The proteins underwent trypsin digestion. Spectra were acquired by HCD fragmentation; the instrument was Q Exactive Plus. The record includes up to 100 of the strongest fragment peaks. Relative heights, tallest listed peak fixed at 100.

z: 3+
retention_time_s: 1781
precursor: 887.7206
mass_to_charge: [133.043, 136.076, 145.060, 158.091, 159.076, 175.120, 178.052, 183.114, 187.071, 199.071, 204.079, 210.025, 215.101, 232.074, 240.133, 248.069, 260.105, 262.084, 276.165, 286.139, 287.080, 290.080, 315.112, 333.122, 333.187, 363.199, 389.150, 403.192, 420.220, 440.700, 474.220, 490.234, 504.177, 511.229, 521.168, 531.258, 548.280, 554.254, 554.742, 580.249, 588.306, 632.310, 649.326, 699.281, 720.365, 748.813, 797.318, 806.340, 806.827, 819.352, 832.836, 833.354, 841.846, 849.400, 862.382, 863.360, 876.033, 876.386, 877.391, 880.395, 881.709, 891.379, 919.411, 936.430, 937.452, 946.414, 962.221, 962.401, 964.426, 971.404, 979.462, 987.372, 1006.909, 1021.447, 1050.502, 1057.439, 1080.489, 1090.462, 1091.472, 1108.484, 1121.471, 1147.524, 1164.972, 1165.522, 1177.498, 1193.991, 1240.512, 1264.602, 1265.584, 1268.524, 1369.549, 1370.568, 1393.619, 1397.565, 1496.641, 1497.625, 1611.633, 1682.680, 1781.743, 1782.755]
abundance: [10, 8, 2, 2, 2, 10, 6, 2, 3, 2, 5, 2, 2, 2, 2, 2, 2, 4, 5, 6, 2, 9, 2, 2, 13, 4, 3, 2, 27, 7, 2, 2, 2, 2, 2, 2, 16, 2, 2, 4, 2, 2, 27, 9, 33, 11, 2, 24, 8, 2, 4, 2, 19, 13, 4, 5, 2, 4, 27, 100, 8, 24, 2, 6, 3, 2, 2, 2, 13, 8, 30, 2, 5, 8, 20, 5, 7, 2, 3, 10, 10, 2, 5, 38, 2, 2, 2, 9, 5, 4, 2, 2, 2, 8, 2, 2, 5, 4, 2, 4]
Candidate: AGYRD[Dehydrated]GFGASGSC[Carbamidomethyl]EVDAVC[Carbamidomethyl]ATQSGTR
Assignment confidence: 85%
Modified residues: dehydration on D5, carbamidomethylation on C13 and carbamidomethylation on C19
Theoretical neutral mass: 2660.1344 Da
Precursor error: +2.1 ppm
Matched intensity: 91%
Bonds covered: 17 of 25
Measured neutral mass: 2660.140 Da
Interpreted peaks: 175.120 y1, 276.165 y2, 333.187 y3, 420.220 y4, 548.280 y5, 649.326 y6, 720.365 y7, 880.395 y8, 440.700 y8++, 979.462 y9, 490.234 y9++, 1050.502 y10, 1165.522 y11, 1264.602 y12, 1393.619 y13, 877.391 b9, 964.426 b10, 1021.447 b11, 511.229 b11++, 1108.484 b12, 554.742 b12++, 1268.524 b13, 1397.565 b14, 699.281 b14++, 1496.641 b15, 748.813 b15++, 1611.633 b16, 806.340 b16++, 1682.680 b17, 841.846 b17++, 1781.743 b18, 891.379 b18++, 971.404 b19++, 1006.909 b20++, 1057.439 b21++, 1121.471 b22++, 1164.972 b23++, 158.091 y1-NH3, 403.192 y4-NH3, 531.258 y5-NH3, 632.310 y6-NH3, 862.382 y8-H2O, 863.360 y8-NH3, 1147.524 y11-H2O, 919.411 y18-H2O++, 946.414 b10-H2O, 1090.462 b12-H2O, 1091.472 b12-NH3, 797.318 b16-H2O++, 832.836 b17-H2O++, 962.401 b19-H2O++, 849.400 a9, 936.430 a10, 1080.489 a12, 1240.512 a13, 881.709 parent-H2O+++, 145.060 int SG, 159.076 int AS, 187.071 int DA, 204.079 int C[Carbamidomethyl]A-CO, 215.101 int VD, 232.074 int C[Carbamidomethyl]A, 248.069 int SC[Carbamidomethyl], 260.105 int VC[Carbamidomethyl], 262.084 int C[Carbamidomethyl]E-CO, 286.139 int VDA, 290.080 int C[Carbamidomethyl]E, 315.112 int C[Carbamidomethyl]AT-H2O, 333.122 int C[Carbamidomethyl]AT, 389.150 int C[Carbamidomethyl]EV, 504.177 int C[Carbamidomethyl]EVD, 133.043 immonium C(cam), 136.076 immonium Y, 1782.755 b18 13C